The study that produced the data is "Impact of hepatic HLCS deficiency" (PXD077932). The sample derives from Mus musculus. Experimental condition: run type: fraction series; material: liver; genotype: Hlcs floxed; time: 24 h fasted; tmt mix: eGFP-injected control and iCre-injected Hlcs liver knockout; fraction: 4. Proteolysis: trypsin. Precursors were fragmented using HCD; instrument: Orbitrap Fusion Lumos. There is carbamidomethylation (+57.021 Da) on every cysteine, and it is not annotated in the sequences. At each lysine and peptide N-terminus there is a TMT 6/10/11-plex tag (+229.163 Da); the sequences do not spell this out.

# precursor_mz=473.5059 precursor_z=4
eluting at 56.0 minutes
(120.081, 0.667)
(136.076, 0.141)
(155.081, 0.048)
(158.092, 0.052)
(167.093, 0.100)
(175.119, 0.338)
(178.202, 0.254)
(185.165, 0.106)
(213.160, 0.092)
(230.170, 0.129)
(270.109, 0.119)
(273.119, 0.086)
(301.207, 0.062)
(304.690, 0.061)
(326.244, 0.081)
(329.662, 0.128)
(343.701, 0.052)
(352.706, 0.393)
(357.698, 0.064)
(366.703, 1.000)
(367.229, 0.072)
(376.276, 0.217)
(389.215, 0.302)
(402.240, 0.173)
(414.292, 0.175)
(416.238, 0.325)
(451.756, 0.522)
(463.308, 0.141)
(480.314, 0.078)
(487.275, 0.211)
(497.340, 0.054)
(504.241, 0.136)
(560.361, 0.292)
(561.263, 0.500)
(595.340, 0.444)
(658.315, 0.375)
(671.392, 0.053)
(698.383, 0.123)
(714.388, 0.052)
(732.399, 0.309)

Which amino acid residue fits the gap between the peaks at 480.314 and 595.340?
The interval measures 115.026 and matches aspartate (D), residue mass 115.027.

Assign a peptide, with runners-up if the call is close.
* HLDHVAALFPGDVDR	0.99

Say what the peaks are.
F immonium 120.081
int PG 155.081
y1-NH3 158.092
y1 175.119
intact tag 230.170
int PGD 270.109
y2-NH3 273.119
y6(2+) 329.662
b4-H2O(2+) 357.698
b4(2+) 366.703
b1 367.229
y3 389.215
b5(2+) 416.238
b6(2+) 451.756
b2 480.314
b7(2+) 487.275
y4 504.241
y5 561.263
b3 595.340
y6 658.315
b4-H2O 714.388
b4 732.399

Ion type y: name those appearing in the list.
y1, y3, y4, y5 and y6.

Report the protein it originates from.
Glycogen phosphorylase, brain form (Pygb, Q8CI94), residues 411 to 425.